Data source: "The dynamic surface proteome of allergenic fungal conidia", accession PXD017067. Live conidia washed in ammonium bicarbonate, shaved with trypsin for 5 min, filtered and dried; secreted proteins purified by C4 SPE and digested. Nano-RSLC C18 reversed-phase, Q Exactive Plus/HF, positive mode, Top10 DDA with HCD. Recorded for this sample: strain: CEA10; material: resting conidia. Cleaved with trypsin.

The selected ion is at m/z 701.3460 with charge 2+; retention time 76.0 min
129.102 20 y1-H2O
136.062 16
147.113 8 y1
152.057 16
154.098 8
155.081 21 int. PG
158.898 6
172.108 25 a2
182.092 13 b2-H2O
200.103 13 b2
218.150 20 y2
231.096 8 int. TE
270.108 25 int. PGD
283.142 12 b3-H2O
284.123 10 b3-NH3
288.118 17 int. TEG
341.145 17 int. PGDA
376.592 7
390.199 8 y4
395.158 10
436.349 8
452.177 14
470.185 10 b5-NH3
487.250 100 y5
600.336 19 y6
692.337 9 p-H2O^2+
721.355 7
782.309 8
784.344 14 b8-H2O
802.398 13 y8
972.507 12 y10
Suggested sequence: QATEGLSDIPGDAK
Assignment confidence: 0.99
Mods: none; Molecular formula: C58H96N16O24; Monoisotopic mass: 1400.6783 Da; Precursor error: -0.6 ppm; Bond coverage: 8 of 13; Protein: Uncharacterized protein (AFUA_1G13550, Q4WS95); Position in protein: 146-159